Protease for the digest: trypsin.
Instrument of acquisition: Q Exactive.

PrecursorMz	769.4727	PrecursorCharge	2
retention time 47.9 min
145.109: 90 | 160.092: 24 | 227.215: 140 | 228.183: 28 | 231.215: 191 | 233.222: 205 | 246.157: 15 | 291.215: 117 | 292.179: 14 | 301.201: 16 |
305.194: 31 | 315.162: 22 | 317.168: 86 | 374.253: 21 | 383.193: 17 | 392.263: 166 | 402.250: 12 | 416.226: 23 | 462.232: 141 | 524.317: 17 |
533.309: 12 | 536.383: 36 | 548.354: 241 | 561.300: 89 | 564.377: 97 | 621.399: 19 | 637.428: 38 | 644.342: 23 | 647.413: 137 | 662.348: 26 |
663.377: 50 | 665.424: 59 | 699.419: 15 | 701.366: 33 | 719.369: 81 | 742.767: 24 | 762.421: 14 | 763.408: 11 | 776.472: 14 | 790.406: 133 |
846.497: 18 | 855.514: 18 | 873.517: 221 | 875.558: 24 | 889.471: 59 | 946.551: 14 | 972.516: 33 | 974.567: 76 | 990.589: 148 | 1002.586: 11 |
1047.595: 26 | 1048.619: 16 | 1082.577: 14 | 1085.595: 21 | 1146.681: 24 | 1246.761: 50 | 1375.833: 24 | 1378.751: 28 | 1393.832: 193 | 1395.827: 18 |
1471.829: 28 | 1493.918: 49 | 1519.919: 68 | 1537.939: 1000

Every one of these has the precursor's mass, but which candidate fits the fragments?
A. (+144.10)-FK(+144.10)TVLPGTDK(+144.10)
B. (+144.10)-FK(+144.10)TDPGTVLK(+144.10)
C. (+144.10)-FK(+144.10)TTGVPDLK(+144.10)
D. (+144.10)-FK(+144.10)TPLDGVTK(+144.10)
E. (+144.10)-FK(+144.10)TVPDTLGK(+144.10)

Answer: D
b and y ions that find a matching peak: 7 for A, 7 for B, 7 for C, 14 for D and 7 for E.

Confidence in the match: confident
Identified fragments: [(145.11, "cleaved tag"), (291.22, "y1"), (292.18, "b1"), (374.25, "y2-H2O"), (383.19, "internal-PLDG"), (392.26, "y2"), (536.38, "a2"), (548.35, "y4"), (564.38, "b2"), (637.43, "a3"), (647.41, "b3-H2O"), (663.38, "y5"), (665.42, "b3"), (776.47, "y6"), (855.51, "y7-H2O"), (873.52, "y7"), (875.56, "b5"), (974.57, "y8"), (990.59, "b6"), (1146.68, "b8"), (1246.76, "y9"), (1537.94, "parent")]